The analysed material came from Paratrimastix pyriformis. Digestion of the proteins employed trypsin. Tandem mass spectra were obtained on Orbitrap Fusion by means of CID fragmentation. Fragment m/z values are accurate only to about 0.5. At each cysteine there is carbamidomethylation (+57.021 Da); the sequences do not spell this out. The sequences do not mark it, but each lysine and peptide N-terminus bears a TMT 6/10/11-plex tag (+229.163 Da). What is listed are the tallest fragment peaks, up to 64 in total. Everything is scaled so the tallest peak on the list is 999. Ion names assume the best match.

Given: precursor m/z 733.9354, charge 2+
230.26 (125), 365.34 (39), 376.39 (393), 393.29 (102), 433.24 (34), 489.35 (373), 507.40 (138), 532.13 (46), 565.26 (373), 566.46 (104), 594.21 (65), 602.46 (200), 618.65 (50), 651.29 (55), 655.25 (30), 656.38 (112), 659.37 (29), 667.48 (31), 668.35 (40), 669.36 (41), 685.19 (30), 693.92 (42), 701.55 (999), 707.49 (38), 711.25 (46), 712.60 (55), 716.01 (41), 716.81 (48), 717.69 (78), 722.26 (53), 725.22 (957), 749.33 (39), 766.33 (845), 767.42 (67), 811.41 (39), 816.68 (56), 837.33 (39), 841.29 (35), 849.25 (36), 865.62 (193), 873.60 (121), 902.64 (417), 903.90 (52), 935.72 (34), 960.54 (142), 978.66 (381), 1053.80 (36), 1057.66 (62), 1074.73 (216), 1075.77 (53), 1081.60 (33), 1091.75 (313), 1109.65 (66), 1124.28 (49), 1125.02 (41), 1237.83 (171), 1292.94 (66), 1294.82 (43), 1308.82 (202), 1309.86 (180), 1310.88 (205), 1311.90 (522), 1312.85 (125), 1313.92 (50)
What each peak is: y1 +K (376.39), y2 +L (489.35), y3 +I (602.46), y4 +V (701.55), y5 +D (816.68), y6 +G (873.60), y8 +NS (1074.73), b1 +Y (393.29), b2 +N (507.40), b3 +S (594.21), b4 +G (651.29), b5 +D (766.33), b6 +V (865.62), b7 +I (978.66), b8 +L (1091.75), y8-NH3 (1057.66), b5-NH3 (749.33), a1 (365.34), y7 or b7-H2O (960.54), precursor-H2O²⁺ (725.22), b5 M+1 (767.42), y8 M+1 (1075.77)
Best match: YNSGDVILK, secure, 99%
Modified residues: only the fixed ones | Error: +1.1 ppm | Intensity explained: 60% | Backbone bonds with an ion: 8 of 8 | Species: Paratrimastix pyriformis | Measured neutral mass: 1465.856 Da | Residues whose order the peaks leave open: none